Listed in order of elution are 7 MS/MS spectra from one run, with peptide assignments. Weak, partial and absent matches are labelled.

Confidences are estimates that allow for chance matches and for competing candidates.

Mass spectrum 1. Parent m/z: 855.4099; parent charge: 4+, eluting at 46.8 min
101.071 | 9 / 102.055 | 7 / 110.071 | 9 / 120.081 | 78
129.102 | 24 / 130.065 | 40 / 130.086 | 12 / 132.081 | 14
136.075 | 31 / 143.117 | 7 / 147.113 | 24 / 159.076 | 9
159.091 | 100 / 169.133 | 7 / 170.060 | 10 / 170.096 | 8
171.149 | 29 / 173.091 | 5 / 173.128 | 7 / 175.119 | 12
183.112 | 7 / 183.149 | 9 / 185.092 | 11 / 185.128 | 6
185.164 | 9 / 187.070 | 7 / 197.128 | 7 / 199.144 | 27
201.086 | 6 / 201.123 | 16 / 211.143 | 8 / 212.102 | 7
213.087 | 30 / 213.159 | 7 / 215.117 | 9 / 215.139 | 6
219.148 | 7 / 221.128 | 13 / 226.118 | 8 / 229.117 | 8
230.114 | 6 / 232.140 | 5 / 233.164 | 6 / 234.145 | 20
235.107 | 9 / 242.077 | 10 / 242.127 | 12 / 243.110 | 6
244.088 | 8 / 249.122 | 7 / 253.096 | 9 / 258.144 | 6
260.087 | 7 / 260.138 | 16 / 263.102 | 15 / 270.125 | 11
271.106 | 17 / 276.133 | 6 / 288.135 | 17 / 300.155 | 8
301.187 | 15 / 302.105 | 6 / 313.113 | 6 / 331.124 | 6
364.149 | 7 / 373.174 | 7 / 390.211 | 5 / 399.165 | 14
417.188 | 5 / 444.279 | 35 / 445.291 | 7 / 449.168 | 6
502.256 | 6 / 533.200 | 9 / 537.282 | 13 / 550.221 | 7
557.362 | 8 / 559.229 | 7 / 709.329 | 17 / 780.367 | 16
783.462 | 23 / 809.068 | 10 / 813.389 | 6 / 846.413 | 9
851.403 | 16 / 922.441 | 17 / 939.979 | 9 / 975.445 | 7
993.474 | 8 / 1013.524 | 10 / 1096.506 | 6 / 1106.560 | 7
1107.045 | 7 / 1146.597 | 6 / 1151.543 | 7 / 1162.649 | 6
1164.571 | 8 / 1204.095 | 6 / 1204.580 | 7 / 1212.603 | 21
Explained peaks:
m/z 147.113: y1
m/z 234.145: y2
m/z 444.279: y4
m/z 557.362: y5
m/z 783.462: y7
m/z 1162.649: y10
m/z 939.979: y16²⁺
m/z 1013.524: y17²⁺
m/z 1106.560: y18²⁺
m/z 1212.603: y20²⁺
m/z 846.413: y21³⁺
m/z 288.135: b2
m/z 550.221: b4
m/z 129.102: y1-H2O
m/z 130.086: y1-NH3
m/z 1204.095: y20-NH3²⁺
m/z 270.125: b2-H2O
m/z 417.188: b3-H2O
m/z 260.138: a2
m/z 242.077: int DSG-H2O
m/z 258.144: int SGL
m/z 260.087: int DSG
m/z 331.124: int ADSG
m/z 364.149: int TFD
m/z 373.174: int DSGL
m/z 399.165: int PDW
m/z 449.168: int FDAD
m/z 102.055: immonium E
m/z 110.071: immonium H
m/z 120.081: immonium F
m/z 159.091: immonium W
Possible peptides:
1. WTFDADSGLPDWFTEDENKHNKPELPISK at M+2 (0.90)
Modifications: none | Observed mass: 3417.610 Da (M+2 peak)

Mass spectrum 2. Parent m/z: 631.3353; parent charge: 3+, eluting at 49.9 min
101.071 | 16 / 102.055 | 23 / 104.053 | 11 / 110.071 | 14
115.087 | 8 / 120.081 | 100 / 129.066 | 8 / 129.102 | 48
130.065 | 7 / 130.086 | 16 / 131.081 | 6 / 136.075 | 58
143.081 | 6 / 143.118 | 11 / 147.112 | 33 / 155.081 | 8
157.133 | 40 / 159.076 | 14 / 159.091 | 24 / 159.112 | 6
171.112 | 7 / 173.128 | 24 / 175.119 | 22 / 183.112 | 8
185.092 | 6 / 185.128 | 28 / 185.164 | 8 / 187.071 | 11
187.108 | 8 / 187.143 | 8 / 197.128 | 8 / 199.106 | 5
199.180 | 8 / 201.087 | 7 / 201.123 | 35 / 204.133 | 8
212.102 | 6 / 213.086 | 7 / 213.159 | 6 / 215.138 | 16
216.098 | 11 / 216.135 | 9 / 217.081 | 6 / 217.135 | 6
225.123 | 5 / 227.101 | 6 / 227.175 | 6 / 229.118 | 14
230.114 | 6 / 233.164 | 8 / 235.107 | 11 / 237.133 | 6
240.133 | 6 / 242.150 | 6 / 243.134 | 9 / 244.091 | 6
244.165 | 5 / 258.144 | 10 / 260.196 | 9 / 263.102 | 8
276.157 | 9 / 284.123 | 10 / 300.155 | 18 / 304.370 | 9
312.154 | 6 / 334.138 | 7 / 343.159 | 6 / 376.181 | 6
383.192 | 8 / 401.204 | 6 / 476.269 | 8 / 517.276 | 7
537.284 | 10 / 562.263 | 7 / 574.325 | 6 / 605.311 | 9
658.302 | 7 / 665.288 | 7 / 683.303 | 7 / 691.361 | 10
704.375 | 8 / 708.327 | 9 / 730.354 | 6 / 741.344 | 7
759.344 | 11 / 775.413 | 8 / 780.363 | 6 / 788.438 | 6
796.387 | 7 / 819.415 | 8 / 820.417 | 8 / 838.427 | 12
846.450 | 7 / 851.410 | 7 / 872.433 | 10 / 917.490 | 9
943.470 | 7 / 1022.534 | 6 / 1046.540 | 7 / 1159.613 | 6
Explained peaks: -
Possible peptides: unknown
Observed mass: 1890.984 Da

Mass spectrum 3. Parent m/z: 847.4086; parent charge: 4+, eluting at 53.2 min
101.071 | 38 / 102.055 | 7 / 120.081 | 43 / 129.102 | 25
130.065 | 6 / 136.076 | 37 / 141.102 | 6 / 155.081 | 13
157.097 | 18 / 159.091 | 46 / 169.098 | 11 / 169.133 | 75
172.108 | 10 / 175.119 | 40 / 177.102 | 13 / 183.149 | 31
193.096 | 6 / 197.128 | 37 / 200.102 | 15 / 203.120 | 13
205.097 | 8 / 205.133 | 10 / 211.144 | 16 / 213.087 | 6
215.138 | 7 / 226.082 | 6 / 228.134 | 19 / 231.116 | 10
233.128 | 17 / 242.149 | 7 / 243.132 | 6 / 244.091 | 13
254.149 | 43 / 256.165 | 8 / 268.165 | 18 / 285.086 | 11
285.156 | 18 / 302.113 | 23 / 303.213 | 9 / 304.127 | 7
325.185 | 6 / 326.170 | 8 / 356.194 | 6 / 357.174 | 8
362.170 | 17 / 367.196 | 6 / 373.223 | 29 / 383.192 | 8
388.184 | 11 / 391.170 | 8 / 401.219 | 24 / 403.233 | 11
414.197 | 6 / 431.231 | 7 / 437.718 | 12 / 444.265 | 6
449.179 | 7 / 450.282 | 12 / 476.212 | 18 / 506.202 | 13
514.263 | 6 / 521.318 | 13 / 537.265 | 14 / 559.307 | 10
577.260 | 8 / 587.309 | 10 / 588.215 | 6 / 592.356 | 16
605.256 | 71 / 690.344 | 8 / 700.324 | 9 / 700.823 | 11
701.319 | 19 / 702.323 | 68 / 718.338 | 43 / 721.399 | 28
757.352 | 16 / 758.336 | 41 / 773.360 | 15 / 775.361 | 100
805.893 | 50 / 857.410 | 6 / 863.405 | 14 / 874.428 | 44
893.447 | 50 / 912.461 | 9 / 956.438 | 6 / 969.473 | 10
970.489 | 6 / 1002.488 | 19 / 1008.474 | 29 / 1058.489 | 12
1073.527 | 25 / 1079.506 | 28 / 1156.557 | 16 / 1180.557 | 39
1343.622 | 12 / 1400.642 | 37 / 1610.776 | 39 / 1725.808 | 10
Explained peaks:
m/z 175.119: y1
m/z 303.213: y2
m/z 450.282: y3
m/z 521.318: y4
m/z 592.356: y5
m/z 721.399: y6
m/z 893.447: y8
m/z 1008.474: y9
m/z 1079.506: y10
m/z 1180.557: y11
m/z 1343.622: y12
m/z 1400.642: y13
m/z 700.823: y13²⁺
m/z 1610.776: y15
m/z 805.893: y15²⁺
m/z 1725.808: y16
m/z 863.405: y16²⁺
m/z 956.438: y17²⁺
m/z 1058.489: y19²⁺
m/z 1156.557: b11
m/z 244.091: int ADG
m/z 268.165: int PLG
m/z 285.156: int GVQ
m/z 326.170: int DPI
m/z 356.194: int GVQA
m/z 357.174: int NEL
m/z 383.192: int DPIG
m/z 414.197: int NELG
m/z 431.231: int PIGY
m/z 449.179: int FWD
m/z 506.202: int GFWD
m/z 101.071: immonium Q
m/z 102.055: immonium E
m/z 120.081: immonium F
m/z 136.076: immonium Y
m/z 159.091: immonium W
m/z 701.319: y13²⁺ isotope
Possible peptides:
1. AFENELGVQAPLGFWDPIGYTADGDEAAFKR at M+2 (0.70)
2. AFEN(deam)ELGVQAPLGFWDPIGYTADGDEAAFKR at M+1 (0.25)
3. AFENELGVQ(deam)APLGFWDPIGYTADGDEAAFKR at M+1 (0.05)
Observed mass: 3385.605 Da (M+2 peak)

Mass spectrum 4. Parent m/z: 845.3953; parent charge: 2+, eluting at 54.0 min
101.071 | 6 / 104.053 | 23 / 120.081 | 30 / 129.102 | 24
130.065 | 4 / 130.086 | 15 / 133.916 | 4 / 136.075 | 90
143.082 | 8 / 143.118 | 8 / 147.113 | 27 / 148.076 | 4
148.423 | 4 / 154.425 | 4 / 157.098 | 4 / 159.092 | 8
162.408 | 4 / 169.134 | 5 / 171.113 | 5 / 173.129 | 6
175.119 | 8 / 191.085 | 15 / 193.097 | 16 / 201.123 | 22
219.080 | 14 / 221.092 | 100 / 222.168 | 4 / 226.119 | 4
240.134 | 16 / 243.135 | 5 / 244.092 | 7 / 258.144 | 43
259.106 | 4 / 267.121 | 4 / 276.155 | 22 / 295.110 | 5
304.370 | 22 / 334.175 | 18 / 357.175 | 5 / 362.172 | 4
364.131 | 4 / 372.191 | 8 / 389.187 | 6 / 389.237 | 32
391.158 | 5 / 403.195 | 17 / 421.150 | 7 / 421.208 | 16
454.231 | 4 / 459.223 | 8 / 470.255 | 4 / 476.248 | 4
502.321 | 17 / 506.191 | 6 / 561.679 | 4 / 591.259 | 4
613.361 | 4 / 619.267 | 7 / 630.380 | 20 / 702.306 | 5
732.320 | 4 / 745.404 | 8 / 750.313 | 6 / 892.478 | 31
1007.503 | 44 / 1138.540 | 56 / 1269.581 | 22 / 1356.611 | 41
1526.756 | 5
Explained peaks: -
Possible peptides: unassigned
Observed mass: 1688.776 Da

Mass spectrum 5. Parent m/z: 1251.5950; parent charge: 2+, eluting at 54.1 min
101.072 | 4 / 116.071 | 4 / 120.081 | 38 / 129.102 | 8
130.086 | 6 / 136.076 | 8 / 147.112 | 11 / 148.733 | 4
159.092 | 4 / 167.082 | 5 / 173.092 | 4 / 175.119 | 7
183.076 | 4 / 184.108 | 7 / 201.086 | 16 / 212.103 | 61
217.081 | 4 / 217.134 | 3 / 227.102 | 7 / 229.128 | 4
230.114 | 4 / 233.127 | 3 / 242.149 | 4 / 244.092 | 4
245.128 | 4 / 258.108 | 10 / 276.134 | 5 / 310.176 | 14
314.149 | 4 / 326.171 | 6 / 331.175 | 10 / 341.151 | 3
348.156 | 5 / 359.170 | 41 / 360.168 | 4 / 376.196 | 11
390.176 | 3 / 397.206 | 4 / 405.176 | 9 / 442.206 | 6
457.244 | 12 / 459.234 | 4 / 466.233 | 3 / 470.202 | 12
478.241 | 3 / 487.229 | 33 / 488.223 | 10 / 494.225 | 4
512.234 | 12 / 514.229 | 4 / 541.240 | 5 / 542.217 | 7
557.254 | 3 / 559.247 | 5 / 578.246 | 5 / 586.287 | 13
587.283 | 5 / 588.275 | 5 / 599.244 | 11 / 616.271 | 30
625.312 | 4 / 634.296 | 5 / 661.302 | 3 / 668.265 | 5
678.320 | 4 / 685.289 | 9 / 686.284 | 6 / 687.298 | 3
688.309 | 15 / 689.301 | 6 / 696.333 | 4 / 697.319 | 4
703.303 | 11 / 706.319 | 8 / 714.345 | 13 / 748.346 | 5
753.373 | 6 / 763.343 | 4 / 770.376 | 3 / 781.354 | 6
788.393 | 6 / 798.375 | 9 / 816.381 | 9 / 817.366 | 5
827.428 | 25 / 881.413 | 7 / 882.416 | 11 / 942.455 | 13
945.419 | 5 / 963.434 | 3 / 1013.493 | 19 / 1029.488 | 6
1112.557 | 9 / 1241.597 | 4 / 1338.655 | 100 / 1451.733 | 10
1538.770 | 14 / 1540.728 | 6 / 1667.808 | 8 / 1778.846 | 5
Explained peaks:
m/z 147.112: y1
m/z 310.176: y2
m/z 457.244: y3
m/z 586.287: y4
m/z 714.345: y5
m/z 827.428: y6
m/z 942.455: y7
m/z 1013.493: y8
m/z 1112.557: y9
m/z 1241.597: y10
m/z 1338.655: y11
m/z 1451.733: y12
m/z 1538.770: y13
m/z 1667.808: y14
m/z 201.086: b2
m/z 348.156: b3
m/z 559.247: b5
m/z 706.319: b6
m/z 129.102: y1-H2O
m/z 130.086: y1-NH3
m/z 696.333: y5-H2O
m/z 697.319: y5-NH3
m/z 1778.846: y15-NH3
m/z 183.076: b2-H2O
m/z 541.240: b5-H2O
m/z 688.309: b6-H2O
m/z 173.092: a2
m/z 678.320: a6
m/z 184.108: int PN-CO
m/z 212.103: int PN
m/z 217.081: int ES
m/z 217.134: int FP-CO
m/z 227.102: int PE
m/z 230.114: int QE-CO
m/z 242.149: int LQ
m/z 245.128: int FP
m/z 258.108: int QE
m/z 276.134: int FQ
m/z 326.171: int PEV
m/z 359.170: int FPN
m/z 390.176: int NFQ
m/z 397.206: int PEVA
m/z 405.176: int FQE
m/z 487.229: int PNFQ
m/z 512.234: int PEVAD
m/z 616.271: int PNFQE
m/z 703.303: int PNFQES
m/z 101.072: immonium Q
m/z 120.081: immonium F
m/z 136.076: immonium Y
Possible peptides:
1. EAFPNFQESLPEVADLQEFYK at M+1 (0.98)
Modifications: none | Observed mass: 2501.175 Da (M+1 peak)

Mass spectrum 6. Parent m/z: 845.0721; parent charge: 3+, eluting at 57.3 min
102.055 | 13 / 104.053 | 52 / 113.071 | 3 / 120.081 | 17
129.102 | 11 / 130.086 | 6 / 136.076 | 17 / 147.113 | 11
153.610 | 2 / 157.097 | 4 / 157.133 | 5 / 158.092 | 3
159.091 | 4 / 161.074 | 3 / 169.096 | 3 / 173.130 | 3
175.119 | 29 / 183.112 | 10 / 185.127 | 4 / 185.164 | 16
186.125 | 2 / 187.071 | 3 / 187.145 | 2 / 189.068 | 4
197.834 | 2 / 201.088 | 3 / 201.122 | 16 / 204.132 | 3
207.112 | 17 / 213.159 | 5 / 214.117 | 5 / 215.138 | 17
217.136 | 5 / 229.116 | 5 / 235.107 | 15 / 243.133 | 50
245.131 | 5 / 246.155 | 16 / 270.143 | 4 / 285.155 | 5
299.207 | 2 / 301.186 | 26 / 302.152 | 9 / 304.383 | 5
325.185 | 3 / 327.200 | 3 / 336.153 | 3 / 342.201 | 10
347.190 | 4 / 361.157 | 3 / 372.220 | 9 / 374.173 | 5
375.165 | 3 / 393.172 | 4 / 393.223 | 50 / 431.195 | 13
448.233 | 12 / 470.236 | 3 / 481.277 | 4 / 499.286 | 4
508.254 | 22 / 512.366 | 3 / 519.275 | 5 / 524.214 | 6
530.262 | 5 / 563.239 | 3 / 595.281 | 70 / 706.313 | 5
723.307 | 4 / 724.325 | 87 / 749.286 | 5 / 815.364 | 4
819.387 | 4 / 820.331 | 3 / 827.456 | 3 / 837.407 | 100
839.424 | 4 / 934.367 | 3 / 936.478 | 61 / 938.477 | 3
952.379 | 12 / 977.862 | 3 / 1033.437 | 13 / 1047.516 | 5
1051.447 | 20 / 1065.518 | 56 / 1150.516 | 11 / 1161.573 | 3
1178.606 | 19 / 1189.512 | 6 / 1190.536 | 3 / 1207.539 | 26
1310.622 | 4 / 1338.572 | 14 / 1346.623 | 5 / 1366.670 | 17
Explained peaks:
m/z 175.119: y1
m/z 246.155: y2
m/z 393.223: y3
m/z 508.254: y4
m/z 595.281: y5
m/z 724.325: y6
m/z 837.407: y7
m/z 936.478: y8
m/z 1065.518: y9
m/z 1178.606: y10
m/z 235.107: b2
m/z 336.153: b3
m/z 393.172: b4
m/z 524.214: b5
m/z 952.379: b11
m/z 1051.447: b12
m/z 1150.516: b13
m/z 1207.539: b14
m/z 158.092: y1-NH3
m/z 706.313: y6-H2O
m/z 1047.516: y9-H2O
m/z 1161.573: y10-NH3
m/z 375.165: b4-H2O
m/z 749.286: b8-H2O
m/z 820.331: b9-H2O
m/z 934.367: b11-H2O
m/z 1033.437: b12-H2O
m/z 207.112: a2
m/z 129.102: int GV-CO
m/z 157.097: int GV
m/z 161.074: int GM-CO
m/z 185.164: int VI-CO
m/z 187.071: int GE
m/z 189.068: int GM
m/z 201.088: int EA
m/z 201.122: int EV-CO
m/z 213.159: int VI
m/z 214.117: int GGV
m/z 215.138: int LE-CO
m/z 229.116: int EV
m/z 243.133: int LE
m/z 285.155: int AGGV
m/z 342.201: int LEV
m/z 102.055: immonium E
m/z 104.053: immonium M
m/z 120.081: immonium F
m/z 136.076: immonium Y
Possible peptides:
1. AYTGMGGEAGGVVGM(ox)LEVIESDFAR at M+1 (0.90)
Modifications: oxidation on M15 | Observed mass: 2532.194 Da (M+1 peak)

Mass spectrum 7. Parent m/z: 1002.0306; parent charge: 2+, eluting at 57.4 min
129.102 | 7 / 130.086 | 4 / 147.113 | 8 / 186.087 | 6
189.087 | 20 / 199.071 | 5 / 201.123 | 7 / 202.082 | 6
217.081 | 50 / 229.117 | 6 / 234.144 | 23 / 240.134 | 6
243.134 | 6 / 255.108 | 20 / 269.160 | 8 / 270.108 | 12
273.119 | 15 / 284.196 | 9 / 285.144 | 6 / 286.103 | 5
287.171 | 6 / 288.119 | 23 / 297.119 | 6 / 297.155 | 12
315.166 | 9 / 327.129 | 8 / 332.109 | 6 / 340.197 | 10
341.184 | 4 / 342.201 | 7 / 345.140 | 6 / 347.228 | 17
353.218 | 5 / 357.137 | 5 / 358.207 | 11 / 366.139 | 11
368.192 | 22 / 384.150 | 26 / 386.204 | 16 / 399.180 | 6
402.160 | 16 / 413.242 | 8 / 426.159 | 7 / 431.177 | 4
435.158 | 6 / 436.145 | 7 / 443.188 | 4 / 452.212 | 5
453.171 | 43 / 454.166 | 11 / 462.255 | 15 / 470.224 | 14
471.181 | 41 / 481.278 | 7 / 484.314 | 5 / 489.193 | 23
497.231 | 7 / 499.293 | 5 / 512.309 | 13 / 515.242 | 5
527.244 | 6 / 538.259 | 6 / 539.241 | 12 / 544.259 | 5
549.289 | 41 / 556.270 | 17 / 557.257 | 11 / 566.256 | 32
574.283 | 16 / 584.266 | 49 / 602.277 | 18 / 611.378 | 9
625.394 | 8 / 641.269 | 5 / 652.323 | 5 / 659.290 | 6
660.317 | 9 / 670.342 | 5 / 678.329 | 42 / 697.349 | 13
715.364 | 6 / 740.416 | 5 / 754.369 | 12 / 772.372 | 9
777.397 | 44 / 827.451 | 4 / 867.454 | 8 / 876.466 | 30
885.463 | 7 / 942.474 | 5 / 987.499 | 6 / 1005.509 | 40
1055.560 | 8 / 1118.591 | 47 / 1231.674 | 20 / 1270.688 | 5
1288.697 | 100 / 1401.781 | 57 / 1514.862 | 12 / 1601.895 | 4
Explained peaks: -
Possible peptides: no confident match
Observed mass: 2002.047 Da

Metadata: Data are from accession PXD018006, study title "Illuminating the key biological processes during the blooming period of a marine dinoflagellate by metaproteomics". Material from Prorocentrum donghaiense was analysed. Experimental condition: material: cells (field phytoplankton); setting: coastal sea, dinoflagellate bloom area; extract: tryptic peptides, high-pH reversed-phase fraction. The peptides come from proteins digested with trypsin. Spectra were recorded on Q Exactive HF using HCD fragmentation.